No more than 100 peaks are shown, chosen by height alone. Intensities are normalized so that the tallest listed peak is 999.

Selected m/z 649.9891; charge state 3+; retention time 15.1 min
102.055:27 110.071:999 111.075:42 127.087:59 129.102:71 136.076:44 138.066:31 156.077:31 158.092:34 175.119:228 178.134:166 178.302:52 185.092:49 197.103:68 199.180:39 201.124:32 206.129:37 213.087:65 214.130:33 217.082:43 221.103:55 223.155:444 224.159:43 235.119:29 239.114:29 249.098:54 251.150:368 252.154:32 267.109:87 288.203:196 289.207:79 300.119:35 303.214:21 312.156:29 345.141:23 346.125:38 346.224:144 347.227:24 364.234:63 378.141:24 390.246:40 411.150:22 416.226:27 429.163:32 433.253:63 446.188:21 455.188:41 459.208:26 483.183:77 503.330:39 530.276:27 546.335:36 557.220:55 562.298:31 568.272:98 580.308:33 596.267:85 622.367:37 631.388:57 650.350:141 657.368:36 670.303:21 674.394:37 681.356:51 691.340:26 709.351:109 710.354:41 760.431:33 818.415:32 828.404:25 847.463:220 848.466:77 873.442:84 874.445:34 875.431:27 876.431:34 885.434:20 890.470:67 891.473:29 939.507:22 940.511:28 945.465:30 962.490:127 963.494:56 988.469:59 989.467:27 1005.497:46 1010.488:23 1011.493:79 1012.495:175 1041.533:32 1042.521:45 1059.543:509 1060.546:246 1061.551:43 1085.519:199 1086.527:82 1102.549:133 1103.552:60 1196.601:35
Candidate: not identified

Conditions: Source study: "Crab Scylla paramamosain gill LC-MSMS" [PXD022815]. Sampled organism(s): Scylla paramamosain. The protease here was trypsin. The mass spectrometer used was Orbitrap Fusion Lumos, with HCD as the fragmentation method.